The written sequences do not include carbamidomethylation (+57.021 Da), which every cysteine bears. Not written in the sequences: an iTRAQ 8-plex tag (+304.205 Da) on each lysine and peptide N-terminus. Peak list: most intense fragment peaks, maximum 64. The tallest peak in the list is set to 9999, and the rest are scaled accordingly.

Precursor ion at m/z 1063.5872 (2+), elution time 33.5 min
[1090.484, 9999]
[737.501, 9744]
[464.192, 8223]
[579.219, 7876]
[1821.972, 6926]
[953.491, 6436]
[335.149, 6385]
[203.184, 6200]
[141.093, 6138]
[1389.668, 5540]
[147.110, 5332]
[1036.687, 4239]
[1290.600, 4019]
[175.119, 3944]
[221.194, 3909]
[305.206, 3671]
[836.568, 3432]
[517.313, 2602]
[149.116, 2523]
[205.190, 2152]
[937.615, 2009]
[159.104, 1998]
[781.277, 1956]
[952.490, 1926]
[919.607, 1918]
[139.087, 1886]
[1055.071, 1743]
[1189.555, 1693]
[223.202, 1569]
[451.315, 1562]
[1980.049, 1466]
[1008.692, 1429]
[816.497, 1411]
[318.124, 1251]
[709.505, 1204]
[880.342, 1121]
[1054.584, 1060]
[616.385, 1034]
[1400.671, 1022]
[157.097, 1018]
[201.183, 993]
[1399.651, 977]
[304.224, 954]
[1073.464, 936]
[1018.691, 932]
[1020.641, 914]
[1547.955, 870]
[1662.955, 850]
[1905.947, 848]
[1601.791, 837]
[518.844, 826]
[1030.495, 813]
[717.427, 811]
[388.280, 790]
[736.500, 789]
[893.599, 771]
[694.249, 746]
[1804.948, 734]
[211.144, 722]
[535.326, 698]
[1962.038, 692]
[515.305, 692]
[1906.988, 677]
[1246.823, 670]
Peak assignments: 175.119 [y1], 335.149 [y2], 464.192 [y3], 579.219 [y4], 694.249 [y5], 781.277 [y6], 880.342 [y7], 1090.484 [y9], 1189.555 [y10], 1290.600 [y11], 1389.668 [y12], 737.501 [b1], 836.568 [b2], 937.615 [b3], 1036.687 [b4], 1246.823 [b6], 1547.955 [b9], 318.124 [y2-NH3], 1073.464 [y9-NH3], 919.607 [b3-H2O], 1018.691 [b4-H2O], 709.505 [a1], 1054.584 [parent-H2O^2], 1055.071 [parent-NH3^2], 211.144 [internal-PI]
Potential peptides:
#1 KVTVPIVSDDECR (confidence 0.99)
Theoretical neutral mass: 2125.1663 Da | Bonds covered: 11 of 12 | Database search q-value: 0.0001 | Cleavage: one end was not made by the enzyme | Residues whose order the peaks leave open: P5-I6

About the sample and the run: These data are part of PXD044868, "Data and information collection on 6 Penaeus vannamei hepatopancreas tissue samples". In terms of species, the sample is from Penaeus vannamei. Experimental condition: material: hepatopancreas; treatment: white spot syndrome virus infection; time: 12 h post infection. Proteins were proteolysed with trypsin. Spectra from Q Exactive HF.